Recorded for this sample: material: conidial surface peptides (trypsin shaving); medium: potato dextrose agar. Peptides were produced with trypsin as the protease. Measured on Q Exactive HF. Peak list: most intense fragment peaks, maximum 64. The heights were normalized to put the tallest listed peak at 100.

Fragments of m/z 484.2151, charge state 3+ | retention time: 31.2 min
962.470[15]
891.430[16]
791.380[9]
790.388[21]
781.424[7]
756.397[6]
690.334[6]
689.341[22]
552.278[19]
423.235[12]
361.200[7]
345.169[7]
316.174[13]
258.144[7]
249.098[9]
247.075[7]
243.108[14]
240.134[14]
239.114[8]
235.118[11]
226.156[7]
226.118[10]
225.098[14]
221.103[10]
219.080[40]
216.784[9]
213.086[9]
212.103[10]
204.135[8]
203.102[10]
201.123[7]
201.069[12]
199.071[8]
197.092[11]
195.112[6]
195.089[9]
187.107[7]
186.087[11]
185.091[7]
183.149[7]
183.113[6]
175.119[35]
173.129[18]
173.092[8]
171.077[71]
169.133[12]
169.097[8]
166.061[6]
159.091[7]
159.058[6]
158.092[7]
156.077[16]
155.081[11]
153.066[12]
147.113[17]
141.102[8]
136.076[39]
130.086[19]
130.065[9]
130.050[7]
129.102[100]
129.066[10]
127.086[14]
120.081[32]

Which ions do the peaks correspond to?
mz,ion
219.08,a2
175.12,y1
120.08,immonium F
689.34,y5
790.39,y6
552.28,y4
891.43,y7
962.47,y8
243.11,int(GGQ)
423.24,y3
158.09,y1-NH3
345.17,y5^2+
247.08,b2

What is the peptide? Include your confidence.
DMGGQATTHEFTR (0.99)

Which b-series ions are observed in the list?
b2.

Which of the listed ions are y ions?
y1, y3, y4, y5, y6, y7 and y8.

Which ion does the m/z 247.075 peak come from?
The ion b2 accounts for m/z 247.075: the first 2 residues (DM), charge 1+.